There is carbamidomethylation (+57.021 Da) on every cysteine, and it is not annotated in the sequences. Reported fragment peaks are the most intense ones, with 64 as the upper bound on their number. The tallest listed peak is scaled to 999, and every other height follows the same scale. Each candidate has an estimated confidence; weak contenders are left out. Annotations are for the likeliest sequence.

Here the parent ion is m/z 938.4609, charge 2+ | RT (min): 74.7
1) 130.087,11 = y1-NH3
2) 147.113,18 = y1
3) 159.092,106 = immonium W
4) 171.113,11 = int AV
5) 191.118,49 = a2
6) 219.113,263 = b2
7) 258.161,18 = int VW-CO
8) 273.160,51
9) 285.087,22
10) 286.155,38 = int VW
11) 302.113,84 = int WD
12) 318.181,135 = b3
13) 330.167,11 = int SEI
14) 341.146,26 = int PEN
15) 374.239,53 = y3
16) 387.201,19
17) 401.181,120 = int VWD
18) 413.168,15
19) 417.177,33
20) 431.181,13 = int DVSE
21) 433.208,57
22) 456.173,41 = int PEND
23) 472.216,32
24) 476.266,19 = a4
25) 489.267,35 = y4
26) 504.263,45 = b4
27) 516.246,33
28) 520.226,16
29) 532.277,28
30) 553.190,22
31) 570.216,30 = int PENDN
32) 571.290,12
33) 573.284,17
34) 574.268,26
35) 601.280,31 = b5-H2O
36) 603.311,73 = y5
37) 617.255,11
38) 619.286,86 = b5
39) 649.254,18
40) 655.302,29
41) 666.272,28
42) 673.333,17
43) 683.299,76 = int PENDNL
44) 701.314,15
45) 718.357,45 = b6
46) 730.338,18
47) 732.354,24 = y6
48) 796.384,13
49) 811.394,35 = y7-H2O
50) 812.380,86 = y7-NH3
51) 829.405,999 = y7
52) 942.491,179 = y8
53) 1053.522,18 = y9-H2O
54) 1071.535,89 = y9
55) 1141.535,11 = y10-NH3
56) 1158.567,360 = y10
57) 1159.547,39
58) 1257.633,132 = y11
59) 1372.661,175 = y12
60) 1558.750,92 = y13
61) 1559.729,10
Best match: FAVWDVSEIPENDNLK
Posterior probability: 0.99
Mods: none
Elemental formula: C85H126N20O28
Calculated mass: 1874.9050 Da
Bond coverage: 13 of 15
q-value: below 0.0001
From protein: Pyrroloquinoline quinone-dependent pyranose dehydrogenase beta-propeller domain-containing protein (SMACR_09305, A0A8S8ZWW0)
Taxon: Sordaria macrospora
Precursor neutral mass: 1874.907 Da

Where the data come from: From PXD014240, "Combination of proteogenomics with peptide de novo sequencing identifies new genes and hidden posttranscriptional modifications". Derived from Sordaria macrospora. Experimental condition: strain: R19027 (wild type); genotype: wild type; genome: PRJNA391581; material: mycelium; time: 7 days; medium: BMM liquid medium; method: trypsin digestion, pH 8. The protease here was trypsin.